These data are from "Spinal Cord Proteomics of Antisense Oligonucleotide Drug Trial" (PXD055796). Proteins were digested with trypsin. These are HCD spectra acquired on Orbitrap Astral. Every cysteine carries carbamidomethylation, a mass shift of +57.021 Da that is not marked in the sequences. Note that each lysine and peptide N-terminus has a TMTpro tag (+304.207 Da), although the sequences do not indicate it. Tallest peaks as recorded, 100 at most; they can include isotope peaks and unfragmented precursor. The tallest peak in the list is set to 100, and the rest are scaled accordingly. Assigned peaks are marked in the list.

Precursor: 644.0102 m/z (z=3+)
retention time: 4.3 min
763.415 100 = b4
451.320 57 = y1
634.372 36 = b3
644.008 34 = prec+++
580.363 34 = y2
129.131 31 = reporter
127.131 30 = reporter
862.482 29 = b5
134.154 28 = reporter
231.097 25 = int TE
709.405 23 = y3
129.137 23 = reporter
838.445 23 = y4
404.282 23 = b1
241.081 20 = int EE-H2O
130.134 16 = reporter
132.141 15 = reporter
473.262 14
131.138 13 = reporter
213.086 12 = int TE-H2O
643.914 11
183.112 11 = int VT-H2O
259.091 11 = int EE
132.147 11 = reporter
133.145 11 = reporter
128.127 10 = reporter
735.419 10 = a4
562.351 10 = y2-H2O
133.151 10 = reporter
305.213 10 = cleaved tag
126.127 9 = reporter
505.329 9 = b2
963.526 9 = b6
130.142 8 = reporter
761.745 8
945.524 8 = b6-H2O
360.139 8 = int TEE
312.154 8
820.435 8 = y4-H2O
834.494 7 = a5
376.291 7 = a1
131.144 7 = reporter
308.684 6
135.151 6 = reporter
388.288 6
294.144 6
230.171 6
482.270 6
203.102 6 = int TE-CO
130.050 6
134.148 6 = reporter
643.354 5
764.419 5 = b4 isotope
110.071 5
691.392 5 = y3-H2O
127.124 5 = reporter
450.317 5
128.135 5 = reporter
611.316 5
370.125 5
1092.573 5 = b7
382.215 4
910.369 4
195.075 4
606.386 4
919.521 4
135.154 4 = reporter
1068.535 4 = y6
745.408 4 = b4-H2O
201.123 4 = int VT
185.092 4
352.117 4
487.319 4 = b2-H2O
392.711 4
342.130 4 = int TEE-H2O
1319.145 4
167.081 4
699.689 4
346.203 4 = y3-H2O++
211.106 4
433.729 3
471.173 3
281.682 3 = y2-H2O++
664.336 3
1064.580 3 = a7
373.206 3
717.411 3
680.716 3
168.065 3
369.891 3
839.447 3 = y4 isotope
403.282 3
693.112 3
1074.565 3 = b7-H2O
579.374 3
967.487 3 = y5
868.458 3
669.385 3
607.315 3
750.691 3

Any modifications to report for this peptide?
No, none.

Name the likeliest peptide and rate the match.
- VTEEVTEEEEK (confidence 0.99)

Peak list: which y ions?
y1, y2, y3, y4, y5 and y6.

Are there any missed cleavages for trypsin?
Missed sites: 0.

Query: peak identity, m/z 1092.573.
Ion: b7. m/z: 1092.573. Corresponds to the first 7 residues (VTEEVTE), charge 1+.